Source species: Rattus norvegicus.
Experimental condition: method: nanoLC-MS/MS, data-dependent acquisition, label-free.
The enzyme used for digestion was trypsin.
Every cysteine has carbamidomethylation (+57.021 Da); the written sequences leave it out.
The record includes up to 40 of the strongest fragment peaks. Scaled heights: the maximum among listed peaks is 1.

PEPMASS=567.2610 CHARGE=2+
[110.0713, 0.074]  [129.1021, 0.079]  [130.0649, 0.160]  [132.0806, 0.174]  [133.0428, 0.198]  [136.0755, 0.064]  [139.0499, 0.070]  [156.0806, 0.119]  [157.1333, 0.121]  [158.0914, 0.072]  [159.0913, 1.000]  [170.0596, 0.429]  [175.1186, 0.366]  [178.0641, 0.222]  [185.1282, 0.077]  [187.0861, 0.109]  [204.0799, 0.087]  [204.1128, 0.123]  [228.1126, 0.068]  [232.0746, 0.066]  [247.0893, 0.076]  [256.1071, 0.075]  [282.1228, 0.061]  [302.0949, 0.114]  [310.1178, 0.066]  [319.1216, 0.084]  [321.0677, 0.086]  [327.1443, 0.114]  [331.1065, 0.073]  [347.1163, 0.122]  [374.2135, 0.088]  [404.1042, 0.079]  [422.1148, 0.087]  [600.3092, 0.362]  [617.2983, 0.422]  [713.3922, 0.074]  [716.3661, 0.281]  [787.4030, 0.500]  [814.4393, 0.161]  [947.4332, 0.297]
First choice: WCAVGQQER
Conf.: 0.99
Mods: only the fixed ones | Molecular formula: C47H72N16O15S | Theoretical neutral mass: 1132.5084 Da | Share of listed intensity explained: 51% | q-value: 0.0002 | Order not fixed by the main ion series: G5-E8
What each peak is:
Imm-W: 159.0913
y7: 787.4030
y5: 617.2983
y1: 175.1186
y8: 947.4332
y6: 716.3661
Imm-C(cam): 133.0428
b2: 347.1163
internal CA-CO: 204.0799
a2: 319.1216
y1-NH3: 158.0914
internal CA: 232.0746